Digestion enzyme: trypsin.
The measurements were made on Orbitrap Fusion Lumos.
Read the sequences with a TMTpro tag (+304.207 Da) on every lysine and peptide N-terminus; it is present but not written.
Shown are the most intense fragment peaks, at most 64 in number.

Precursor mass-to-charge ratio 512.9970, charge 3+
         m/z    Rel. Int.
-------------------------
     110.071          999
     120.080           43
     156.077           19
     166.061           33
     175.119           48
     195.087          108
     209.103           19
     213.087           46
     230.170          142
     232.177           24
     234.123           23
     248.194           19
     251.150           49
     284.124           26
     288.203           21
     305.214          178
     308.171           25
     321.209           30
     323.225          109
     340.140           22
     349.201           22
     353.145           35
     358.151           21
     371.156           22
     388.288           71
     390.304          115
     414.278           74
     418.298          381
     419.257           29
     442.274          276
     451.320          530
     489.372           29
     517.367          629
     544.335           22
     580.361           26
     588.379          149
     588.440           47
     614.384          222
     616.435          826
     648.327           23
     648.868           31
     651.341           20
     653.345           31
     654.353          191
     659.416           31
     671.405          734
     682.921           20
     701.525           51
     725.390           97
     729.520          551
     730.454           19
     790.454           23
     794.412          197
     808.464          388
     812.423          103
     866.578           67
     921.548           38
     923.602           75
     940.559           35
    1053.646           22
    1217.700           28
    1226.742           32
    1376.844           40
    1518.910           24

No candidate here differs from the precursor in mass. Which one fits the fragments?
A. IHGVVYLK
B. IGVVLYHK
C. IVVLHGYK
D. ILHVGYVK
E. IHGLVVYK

C.

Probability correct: 0.99
Ion assignments: 110.07 immonium H, 195.09 internal HG, 251.15 internal LH, 305.21 intact tag, 308.17 internal LHG, 358.15 internal HGY, 390.30 a1, 418.30 b1, 451.32 y1, 489.37 a2, 517.37 b2, 588.44 a3, 614.38 y2, 616.44 b3, 671.41 y3, 701.53 a4, 729.52 b4, 790.45 y4-18, 808.46 y4, 866.58 b5, 921.55 y5, 923.60 b6